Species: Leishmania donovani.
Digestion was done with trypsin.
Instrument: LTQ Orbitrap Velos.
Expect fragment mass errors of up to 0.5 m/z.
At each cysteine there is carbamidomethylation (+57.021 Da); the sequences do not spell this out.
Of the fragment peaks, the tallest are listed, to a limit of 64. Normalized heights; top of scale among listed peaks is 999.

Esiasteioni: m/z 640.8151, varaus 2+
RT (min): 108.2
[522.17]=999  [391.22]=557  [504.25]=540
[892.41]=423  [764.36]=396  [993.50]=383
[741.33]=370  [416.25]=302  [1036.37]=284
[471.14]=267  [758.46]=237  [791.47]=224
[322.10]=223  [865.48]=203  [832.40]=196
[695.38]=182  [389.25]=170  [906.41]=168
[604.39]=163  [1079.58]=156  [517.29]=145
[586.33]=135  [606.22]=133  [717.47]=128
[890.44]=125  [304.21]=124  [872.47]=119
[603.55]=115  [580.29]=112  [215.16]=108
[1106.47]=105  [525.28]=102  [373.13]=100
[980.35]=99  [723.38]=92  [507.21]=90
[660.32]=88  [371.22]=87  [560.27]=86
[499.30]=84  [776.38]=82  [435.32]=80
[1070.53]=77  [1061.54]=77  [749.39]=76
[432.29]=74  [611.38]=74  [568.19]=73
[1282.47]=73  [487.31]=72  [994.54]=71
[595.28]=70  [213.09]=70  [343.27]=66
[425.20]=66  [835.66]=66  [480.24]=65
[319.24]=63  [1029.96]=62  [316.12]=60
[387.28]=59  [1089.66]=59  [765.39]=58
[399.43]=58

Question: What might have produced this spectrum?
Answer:
1) SSLTQE(+14.02)VMSER: highly likely

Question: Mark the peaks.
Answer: y2 = 304.21 | b4-18 = 371.22 | y3-18 = 373.13 | b4 = 389.25 | y3 = 391.22 | b5-18 = 499.30 | y4-18 = 504.25 | b5 = 517.29 | y4 = 522.17 | y5-17 = 604.39 | b6 = 660.32 | b7-18 = 741.33 | y6 = 764.36 | y6 isotope = 765.39 | b8-18 = 872.47 | b8 = 890.44 | y7 = 892.41 | y8 = 993.50 | y8 isotope = 994.54 | b10 or y9 = 1106.47

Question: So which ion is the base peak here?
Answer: That peak, m/z 522.17, is y4: the last 4 residues (MSER), charge 1+.

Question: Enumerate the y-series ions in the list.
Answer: y2, y3, y4, y6, y7 and y8.

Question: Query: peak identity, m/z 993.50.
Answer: m/z 993.50 represents y8, namely the last 8 residues (TQEVMSER), charge 1+.

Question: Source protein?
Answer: Polyprenyl synthetase family protein (CGC20_30370, A0A504Y1H0), residues 1102 to 1112 (not unique: other genes encoding it, 4).